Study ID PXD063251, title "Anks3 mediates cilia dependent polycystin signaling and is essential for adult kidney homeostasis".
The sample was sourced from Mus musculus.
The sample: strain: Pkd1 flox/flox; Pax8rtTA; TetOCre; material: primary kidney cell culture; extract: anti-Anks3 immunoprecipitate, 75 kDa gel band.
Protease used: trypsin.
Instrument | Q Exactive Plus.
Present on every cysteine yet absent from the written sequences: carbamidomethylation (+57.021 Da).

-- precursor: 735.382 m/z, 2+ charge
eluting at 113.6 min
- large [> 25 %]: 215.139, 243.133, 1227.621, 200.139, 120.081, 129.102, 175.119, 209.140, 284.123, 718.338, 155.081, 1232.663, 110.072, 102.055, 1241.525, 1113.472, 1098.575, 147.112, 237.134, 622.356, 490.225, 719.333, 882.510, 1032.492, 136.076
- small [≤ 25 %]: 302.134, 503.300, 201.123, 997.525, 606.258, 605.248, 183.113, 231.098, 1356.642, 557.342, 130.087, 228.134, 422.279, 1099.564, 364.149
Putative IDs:
* IEETDFLEAFKK (confidence 0.99)
Mods: none
Molecular formula: C68H104N14O22
Monoisotopic mass: 1468.7450 Da
Explained intensity: 44%
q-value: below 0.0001
Source protein: ATPase family gene 2 protein homolog B (Afg2b, A0A7N9VSG0)
Measured neutral mass: 1468.749 Da
Order not shown by the fragments: F6-L7, E8-A9, F10-K11
Peak identities:
ion	m/z
a2	215.139
b2	243.133
y10	1227.621
imm. F	120.081
y1-H2O	129.102
imm. E	102.055
y9	1098.575
y1	147.112
y5	622.356
y7	882.510
y8	997.525
y11	1356.642
y1-NH3	130.087
y3	422.279
internal TDF	364.149